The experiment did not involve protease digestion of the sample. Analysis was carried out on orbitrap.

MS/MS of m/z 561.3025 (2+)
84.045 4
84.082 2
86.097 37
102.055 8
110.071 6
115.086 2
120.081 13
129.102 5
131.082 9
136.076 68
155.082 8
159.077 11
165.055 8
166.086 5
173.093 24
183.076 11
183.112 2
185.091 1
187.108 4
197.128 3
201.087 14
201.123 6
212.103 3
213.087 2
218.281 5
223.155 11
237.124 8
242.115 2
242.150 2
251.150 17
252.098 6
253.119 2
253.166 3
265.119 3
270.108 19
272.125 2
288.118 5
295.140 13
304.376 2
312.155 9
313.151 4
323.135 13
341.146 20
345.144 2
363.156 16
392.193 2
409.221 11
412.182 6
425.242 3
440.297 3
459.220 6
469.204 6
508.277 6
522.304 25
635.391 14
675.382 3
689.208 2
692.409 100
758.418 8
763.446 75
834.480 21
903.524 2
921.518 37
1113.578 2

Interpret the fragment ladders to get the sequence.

The precursor at m/z 561.3025, charge 2+, has a neutral mass of 1120.590 Da.

y ladder, starting at 19.018 for water plus a proton, read from the C-terminus:
y1 166.086: +147.068 = F
y2 253.119: +87.033 = S
y3 409.221: +156.102 = R
y4 522.304: +113.083 = L/I
y5 635.391: +113.087 = L/I
y6 692.409: +57.018 = G
y7 763.446: +71.037 = A
y8 834.480: +71.034 = A
y9 921.518: +87.038 = S
What is left from the last y ion to MH+: 200.08 = tentatively A + E, or C + P, order unknown

b series, read from the N-terminus, starting from a proton (1.007):
b2 201.087: +200.080 = tentatively A + E, or C + P, order unknown
b3 288.118: +87.031 = S

So far the sequence reads {200.080}SAAGLLRSF, with masses in place of the unread parts. L = Leu or Ile.

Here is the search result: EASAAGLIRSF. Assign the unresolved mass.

200.080 Da is EA, whose residues add up to 200.080.
Total: 1120.588 Da calculated, 1120.590 Da from the precursor.

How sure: firm
Matched peaks: y1 at 166.086; y2 at 253.119; y3 at 409.221; y4 at 522.304; y5 at 635.391; y6 at 692.409; y7 at 763.446; y8 at 834.480; y9 at 921.518; b2 at 201.087; b3 at 288.118; y3-NH3 at 392.193; y6-NH3 at 675.382; b2-H2O at 183.076; b3-H2O at 270.108; b4-H2O at 341.146; b5-H2O at 412.182; b6-H2O at 469.204; a1 at 102.055; a2 at 173.093; internal AS-CO at 131.082; internal AS at 159.077; internal AGL at 242.150; internal GLIR at 440.297; E-H2O immonium at 84.045; L/I immonium at 86.097; F immonium at 120.081